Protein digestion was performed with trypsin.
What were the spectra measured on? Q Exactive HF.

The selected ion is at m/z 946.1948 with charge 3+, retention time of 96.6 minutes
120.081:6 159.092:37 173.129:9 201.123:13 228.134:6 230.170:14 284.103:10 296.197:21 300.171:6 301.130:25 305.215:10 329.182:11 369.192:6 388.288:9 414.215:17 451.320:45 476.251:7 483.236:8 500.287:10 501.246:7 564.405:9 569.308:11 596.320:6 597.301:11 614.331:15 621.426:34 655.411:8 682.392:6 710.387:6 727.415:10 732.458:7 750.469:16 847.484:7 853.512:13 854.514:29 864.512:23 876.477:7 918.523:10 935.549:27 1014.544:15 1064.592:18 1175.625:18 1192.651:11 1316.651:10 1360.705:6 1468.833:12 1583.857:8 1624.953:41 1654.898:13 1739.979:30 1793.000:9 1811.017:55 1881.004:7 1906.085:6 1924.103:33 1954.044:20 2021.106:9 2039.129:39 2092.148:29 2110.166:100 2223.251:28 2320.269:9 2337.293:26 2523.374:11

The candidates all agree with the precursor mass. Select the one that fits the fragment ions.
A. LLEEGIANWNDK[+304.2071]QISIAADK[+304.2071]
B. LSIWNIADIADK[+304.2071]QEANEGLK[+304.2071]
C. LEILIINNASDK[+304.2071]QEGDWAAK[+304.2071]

Option B. b and y ions matched to peaks: 2 for A, 21 for B and 2 for C.

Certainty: confident
Marked peaks: 159.092 immonium W; 173.129 a2; 201.123 b2; 228.134 internal NI; 296.197 b3-H2O; 300.171 internal IW; 301.130 internal WN; 305.215 cleaved tag; 414.215 internal IWN; 451.320 y1; 500.287 b4; 501.246 internal SIWN; 564.405 y2; 596.320 b5-H2O; 597.301 b5-NH3; 614.331 b5; 621.426 y3; 710.387 b6-NH3; 727.415 b6; 732.458 y4-H2O; 750.469 y4; 847.484 y5-NH3; 864.512 y5; 918.523 y6-NH3; 935.549 y6; 1064.592 y7; 1175.625 y8-NH3; 1192.651 y8; 1624.953 y9; 1739.979 y10; 1793.000 y11-H2O; 1811.017 y11; 1906.085 y12-H2O; 1924.103 y12; 2021.106 y13-H2O; 2039.129 y13; 2092.148 y14-H2O; 2110.166 y14; 2223.251 y15; 2320.269 y16-NH3; 2337.293 y16; 2523.374 y17